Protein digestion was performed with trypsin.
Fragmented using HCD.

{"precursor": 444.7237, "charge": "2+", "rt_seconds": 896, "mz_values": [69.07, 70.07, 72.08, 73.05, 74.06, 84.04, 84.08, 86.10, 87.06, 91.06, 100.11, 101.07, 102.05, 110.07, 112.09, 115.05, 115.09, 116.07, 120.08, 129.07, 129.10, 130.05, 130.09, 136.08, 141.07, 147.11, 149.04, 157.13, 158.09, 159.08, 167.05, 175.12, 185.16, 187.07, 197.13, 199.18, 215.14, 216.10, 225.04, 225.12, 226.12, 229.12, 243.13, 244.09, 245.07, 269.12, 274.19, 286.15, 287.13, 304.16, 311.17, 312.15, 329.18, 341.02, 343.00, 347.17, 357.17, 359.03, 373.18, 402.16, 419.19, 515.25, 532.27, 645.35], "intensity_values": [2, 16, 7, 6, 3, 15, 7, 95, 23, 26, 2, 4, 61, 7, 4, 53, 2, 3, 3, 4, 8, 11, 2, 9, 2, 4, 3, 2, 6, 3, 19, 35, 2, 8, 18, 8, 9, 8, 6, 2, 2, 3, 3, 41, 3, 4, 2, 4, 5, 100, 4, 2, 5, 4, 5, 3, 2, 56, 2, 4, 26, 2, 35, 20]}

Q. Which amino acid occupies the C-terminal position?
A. R, that is, arginine.

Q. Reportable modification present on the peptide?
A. No, none.

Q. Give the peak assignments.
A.
mz,ion
175.12,y1 +R
304.16,y2 +E
419.19,y3 +D
532.27,y4 +I
645.35,y5 +I
115.05,b2 +GG
244.09,b3 +E
357.17,b4 +I
158.09,y1-NH3
286.15,y2-H2O
287.13,y2-NH3
402.16,y3-NH3
515.25,y4-NH3
87.06,a2
216.10,a3
329.18,a4
159.08,internal-GE-CO
187.07,internal-GE
215.14,internal-EI-CO
225.12,internal-EI-H2O
229.12,internal-ID
243.13,internal-EI
84.04,imm. E-H2O
86.10,imm. L/I
102.05,imm. E
112.09,imm. R-NH3

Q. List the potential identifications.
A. GGEIIDER
Probability: 99%

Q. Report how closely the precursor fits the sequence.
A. We calculate m/z 444.7247, so the error is -2.3 ppm.

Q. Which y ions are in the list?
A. y1, y2, y3, y4 and y5.